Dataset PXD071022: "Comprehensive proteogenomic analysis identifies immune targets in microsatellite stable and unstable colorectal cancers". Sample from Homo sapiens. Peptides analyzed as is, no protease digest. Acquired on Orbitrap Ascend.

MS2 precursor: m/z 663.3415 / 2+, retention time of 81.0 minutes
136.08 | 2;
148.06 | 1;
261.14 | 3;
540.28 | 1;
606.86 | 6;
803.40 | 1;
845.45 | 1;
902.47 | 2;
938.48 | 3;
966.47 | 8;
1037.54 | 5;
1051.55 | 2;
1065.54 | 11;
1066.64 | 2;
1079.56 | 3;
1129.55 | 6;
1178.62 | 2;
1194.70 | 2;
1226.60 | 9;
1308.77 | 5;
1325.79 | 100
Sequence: VPSERYLGYLE
Posterior probability: 99%
Other candidates: none
Theoretical neutral mass: 1324.6663 Da
Precursor error: +1.6 ppm
Intensity explained: 24%
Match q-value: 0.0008
Neutral mass: 1324.668 Da
Order taken from the database: S3-L7
Assignments: y1 148.06; y2 261.14; y9 1129.55; y10 1226.60; b7 845.45; b8 902.47; b9 1065.54; b10 1178.62; a9 1037.54; imm Y 136.08